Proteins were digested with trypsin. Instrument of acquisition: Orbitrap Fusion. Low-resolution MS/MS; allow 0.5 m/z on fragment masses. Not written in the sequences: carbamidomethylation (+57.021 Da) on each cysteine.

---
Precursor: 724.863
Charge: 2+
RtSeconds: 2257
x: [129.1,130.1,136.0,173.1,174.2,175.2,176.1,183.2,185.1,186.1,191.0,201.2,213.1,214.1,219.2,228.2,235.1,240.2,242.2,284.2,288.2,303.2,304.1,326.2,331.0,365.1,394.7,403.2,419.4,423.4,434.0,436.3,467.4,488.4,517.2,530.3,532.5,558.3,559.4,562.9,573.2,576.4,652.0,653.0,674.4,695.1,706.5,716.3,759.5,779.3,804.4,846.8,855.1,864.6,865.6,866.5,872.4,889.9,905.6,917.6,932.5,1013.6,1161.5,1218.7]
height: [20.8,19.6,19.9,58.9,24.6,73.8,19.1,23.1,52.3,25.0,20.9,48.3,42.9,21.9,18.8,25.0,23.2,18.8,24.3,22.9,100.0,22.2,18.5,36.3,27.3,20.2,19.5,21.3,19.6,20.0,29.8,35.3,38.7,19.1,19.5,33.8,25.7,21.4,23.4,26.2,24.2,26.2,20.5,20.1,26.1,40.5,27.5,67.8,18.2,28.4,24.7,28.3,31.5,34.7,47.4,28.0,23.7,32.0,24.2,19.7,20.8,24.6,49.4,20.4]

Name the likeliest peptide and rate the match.
WRPHPWGEDLR, 0.99

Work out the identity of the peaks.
{"288.2": "y2", "175.2": "y1", "716.3": "prec-H2O++", "1161.5": "b9", "326.2": "b2-NH3", "674.4": "b5", "532.5": "y4", "872.4": "y7", "559.4": "b4-H2O", "403.2": "y3", "917.6": "b7"}

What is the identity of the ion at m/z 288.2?
The ion observed at m/z 288.2 is y2. It represents the last 2 residues (LR), charge 1+.

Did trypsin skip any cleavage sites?
There are none.

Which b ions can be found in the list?
b5, b7 and b9.